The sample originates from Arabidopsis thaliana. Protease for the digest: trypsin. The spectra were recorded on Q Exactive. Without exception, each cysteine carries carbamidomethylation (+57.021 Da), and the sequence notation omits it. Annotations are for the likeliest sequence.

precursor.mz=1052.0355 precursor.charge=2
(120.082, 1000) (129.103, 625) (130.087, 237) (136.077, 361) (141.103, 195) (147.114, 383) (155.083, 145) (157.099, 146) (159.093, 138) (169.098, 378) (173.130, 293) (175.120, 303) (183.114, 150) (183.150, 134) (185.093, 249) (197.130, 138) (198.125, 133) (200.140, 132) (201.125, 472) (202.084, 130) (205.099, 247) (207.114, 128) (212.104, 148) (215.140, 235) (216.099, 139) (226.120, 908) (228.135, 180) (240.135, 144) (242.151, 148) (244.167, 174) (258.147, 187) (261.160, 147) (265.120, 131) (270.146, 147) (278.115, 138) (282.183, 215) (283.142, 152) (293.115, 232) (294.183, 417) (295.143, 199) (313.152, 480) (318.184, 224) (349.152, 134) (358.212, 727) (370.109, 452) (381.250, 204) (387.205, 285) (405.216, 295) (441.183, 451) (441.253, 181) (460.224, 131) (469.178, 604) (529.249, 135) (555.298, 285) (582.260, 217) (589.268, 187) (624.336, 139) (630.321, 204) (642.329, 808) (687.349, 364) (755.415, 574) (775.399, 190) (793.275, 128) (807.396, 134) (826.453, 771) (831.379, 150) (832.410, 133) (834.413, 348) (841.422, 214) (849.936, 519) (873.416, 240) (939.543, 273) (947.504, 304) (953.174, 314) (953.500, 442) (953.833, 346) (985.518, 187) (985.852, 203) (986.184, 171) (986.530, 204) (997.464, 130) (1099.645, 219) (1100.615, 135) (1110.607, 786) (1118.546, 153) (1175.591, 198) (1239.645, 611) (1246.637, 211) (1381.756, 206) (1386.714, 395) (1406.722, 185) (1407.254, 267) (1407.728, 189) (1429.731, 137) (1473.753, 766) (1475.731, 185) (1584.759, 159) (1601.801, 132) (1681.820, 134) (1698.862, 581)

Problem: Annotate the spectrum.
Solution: 147.114 y1 +K; 294.183 y2 +F; 441.253 y3 +F; 555.298 y4 +N; 642.329 y5 +S; 755.415 y6 +L; 826.453 y7 +A; 939.543 y8 +I; 1110.607 y10 +GN; 1239.645 y11 +E; 1386.714 y12 +F; 1473.753 y13 +S; 1601.801 y14 +Q; 1698.862 y15 +P; 849.936 y15^2; 205.099 b2 +FG; 318.184 b3 +I; 405.216 b4 +S; 129.103 y1-18; 130.087 y1-17; 841.422 y15-17^2; 387.205 b4-18; 240.135 int GIS-18; 258.147 int GIS; 295.143 int SPQ-18; 313.152 int SPQ; 349.152 int SNF; 460.224 int PQSF; 589.268 int PQSFE; 120.082 Imm-F

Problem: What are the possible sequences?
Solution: FGISPQSFEGNIALSNFFK (99%)

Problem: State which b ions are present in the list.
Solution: b2, b3 and b4.

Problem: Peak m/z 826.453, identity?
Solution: Assignment for m/z 826.453: y7, i.e. the last 7 residues (ALSNFFK), charge 1+.

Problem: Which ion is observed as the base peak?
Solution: The annotation at m/z 120.082 is Imm-F, which stands for the immonium ion of phenylalanine.

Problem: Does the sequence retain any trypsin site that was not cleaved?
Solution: Zero missed sites.